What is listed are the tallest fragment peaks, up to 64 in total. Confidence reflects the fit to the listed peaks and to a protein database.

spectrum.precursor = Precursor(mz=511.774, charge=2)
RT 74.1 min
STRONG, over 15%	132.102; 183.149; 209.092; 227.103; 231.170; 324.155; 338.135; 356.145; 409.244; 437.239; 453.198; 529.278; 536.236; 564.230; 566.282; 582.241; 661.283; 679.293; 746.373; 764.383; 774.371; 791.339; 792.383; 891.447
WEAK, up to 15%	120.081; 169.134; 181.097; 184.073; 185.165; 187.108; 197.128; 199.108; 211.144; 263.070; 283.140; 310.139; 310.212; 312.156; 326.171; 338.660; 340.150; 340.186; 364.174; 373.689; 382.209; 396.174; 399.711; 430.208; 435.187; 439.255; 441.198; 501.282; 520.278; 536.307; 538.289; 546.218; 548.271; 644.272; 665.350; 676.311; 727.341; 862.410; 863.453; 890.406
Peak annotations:
132.10	y1
183.15	int. PI-CO
199.11	a2
209.09	b2-H2O
211.14	int. PI
227.10	b2
231.17	y2
310.21	int. PIV
324.16	int. PEP
338.14	b3-H2O
340.19	int. EPI
356.15	b3
435.19	b4-H2O
437.24	int. PEPI
439.26	int. EPIV
453.20	b4
536.31	int. PEPIV
564.23	b5-H2O
582.24	b5
661.28	b6-H2O
679.29	b6
764.38	a7
774.37	b7-H2O
792.38	b7
863.45	a8
891.45	b8
Ranked matches:
  EPEPEPIVL | very likely
  PPEEEPLVL | long shot
The evidence is split between these peptides.
Modifications: none; Molecular formula: C47H75N9O16; Theoretical neutral mass: 1021.5332 Da; Share of listed intensity explained: 66%; Cleavages seen: 7 of 8; From protein: Protein FAM83G (FAM83G, A6ND36); Protein's organism: Homo sapiens; Residues the ladder does not order: E1-P2

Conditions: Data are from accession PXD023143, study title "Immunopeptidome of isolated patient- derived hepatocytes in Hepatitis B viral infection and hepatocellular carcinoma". Material from Homo sapiens was analysed. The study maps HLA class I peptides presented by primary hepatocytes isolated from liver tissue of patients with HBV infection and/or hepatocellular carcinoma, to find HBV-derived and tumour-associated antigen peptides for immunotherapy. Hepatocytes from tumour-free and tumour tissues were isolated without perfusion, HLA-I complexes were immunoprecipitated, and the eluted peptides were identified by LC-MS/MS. The sample: extract: HLA-I bound peptides (immunoprecipitation). These are peptides measured without any protease digest. Measured on Orbitrap Fusion Lumos (HCD).